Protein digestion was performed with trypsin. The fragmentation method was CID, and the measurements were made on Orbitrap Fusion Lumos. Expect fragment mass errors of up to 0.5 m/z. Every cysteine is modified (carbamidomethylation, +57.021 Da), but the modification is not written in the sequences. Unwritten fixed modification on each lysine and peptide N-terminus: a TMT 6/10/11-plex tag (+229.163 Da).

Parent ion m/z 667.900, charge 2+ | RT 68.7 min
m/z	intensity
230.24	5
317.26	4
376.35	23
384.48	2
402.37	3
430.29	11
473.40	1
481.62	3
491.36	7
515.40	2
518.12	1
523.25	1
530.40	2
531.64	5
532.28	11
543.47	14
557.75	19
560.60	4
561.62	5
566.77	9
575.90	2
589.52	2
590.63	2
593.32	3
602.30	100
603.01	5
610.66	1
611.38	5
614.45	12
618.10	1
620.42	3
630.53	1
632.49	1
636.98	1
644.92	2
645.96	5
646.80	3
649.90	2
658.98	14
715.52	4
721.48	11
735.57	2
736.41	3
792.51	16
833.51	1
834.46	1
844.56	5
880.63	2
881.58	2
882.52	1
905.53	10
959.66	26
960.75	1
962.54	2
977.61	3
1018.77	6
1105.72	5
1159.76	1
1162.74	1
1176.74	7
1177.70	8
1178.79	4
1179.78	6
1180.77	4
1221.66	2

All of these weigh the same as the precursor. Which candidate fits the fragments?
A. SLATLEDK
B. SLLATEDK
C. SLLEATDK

B, which is SLLATEDK. The b and y ions that match come to 12 for A, 14 for B and 10 for C.

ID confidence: 0.99
Explained peaks: y(1) 376.35 | y(2) 491.36 | y(3) 620.42 | y(4) 721.48 | y(5) 792.51 | y(6) 905.53 | y(7) 1018.77 | b(1) 317.26 | b(2) 430.29 | b(3) 543.47 | b(4) 614.45 | b(5) 715.52 | b(6) 844.56 | b(7) 959.66 | y(3)-H2O 602.30 | a(2) 402.37 | prec-H2O++ 658.98 | b(7) isotope 960.75